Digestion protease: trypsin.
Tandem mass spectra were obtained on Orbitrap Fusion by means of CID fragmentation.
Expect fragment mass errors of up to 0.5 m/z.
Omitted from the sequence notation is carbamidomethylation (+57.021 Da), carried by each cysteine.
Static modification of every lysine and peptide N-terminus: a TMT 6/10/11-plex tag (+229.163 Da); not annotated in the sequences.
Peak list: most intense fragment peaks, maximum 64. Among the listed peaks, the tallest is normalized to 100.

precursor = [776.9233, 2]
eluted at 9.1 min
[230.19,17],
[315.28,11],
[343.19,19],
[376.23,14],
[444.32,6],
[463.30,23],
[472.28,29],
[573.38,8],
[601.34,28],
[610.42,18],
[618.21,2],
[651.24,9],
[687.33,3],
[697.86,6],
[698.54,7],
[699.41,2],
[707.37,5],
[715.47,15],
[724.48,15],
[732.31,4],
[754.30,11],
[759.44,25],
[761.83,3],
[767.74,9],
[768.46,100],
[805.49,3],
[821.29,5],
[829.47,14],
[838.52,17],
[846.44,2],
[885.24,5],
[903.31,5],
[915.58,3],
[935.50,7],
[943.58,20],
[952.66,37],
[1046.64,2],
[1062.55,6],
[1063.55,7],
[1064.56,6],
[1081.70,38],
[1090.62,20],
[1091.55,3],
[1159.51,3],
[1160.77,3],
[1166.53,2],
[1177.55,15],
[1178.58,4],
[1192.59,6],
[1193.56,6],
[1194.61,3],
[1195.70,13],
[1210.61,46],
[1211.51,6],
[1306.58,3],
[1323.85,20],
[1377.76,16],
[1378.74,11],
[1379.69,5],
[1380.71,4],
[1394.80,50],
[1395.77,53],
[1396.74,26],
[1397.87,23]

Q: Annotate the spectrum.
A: 376.23 = y1, 463.30 = y2, 610.42 = y3, 724.48 = y4, 838.52 = y5, 952.66 = y6, 1081.70 = y7, 1210.61 = y8, 343.19 = b1, 472.28 = b2, 601.34 = b3, 715.47 = b4, 829.47 = b5, 943.58 = b6, 1090.62 = b7, 1177.55 = b8, 707.37 = y4-NH3, 935.50 = y6-NH3, 1063.55 = y7-H2O, 1192.59 = y8-H2O, 698.54 = b4-NH3, 1159.51 = b8-H2O, 315.28 = a1, 444.32 = a2, 573.38 = a3, 915.58 = a6, 1062.55 = a7, 767.74 = parent-H2O²⁺, 699.41 = b4-NH3 13C, 1091.55 = b7 13C, 1178.58 = b8 13C, 1211.51 = y8 13C

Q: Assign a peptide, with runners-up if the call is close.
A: IEENNNFSK (90%) or LEENNNFSK (10%)

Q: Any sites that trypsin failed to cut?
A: Missed sites: 0.

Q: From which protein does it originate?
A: Stathmin (STMN1, P16949), residues 87 to 95 (other genes whose proteins hold it: 1).

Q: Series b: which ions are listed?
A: b1, b2, b3, b4, b5, b6, b7 and b8.

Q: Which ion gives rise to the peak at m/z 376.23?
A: m/z 376.23 is identified as y1, representing the last residue (K), charge 1+.